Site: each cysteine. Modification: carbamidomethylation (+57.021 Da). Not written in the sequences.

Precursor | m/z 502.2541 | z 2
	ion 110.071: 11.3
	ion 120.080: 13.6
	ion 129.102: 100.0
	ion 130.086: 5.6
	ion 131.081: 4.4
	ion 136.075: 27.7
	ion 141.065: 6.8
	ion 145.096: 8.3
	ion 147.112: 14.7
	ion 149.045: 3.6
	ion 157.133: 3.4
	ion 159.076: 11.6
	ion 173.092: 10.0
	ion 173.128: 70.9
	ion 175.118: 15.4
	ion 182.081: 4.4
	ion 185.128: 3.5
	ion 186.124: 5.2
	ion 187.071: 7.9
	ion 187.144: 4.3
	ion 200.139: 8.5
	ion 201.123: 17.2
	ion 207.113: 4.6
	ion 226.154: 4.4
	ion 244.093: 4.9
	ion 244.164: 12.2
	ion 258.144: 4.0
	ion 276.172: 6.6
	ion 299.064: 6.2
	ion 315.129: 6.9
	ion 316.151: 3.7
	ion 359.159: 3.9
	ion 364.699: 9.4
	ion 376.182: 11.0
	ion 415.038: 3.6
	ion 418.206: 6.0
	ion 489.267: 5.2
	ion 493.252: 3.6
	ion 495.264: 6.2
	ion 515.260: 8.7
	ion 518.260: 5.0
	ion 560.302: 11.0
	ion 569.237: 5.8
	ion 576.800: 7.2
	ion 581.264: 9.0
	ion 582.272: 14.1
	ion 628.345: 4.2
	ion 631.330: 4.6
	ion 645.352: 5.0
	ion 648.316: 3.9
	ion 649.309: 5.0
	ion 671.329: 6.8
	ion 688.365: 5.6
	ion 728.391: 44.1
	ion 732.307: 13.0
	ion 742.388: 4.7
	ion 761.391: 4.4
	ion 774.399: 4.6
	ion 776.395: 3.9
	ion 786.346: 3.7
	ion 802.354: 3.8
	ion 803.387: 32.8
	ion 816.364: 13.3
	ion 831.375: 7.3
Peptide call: SLDQAINDK
Probability correct: 0.99
PTMs: none | Chemical formula: C41H70N12O17 | Monoisotopic mass: 1002.4982 Da | Precursor error: -4.5 ppm | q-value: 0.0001 | Neutral mass: 1002.494 Da | Residues the ladder does not order: S1-L2, N7-D8
Peak identities: 129.102 = y1-H2O, 130.086 = y1-NH3, 147.112 = y1, 173.128 = a2, 201.123 = b2, 315.129 = internal-DQA, 316.151 = b3, 359.159 = y3-NH3, 376.182 = y3, 489.267 = y4, 493.252 = p-H2O++, 560.302 = y5, 671.329 = y6-NH3, 688.365 = y6, 803.387 = y7

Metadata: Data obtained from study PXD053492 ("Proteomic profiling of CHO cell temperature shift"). The sample was prepared from Cricetulus griseus. The sample: strain: CHO-K1 (monoclonal antibody producing); material: cells; medium: SFM-II; treatment: temperature shift to 31 °C. Peptides were produced with trypsin as the protease. For these measurements the instrument was Orbitrap Eclipse and fragmentation was done by HCD.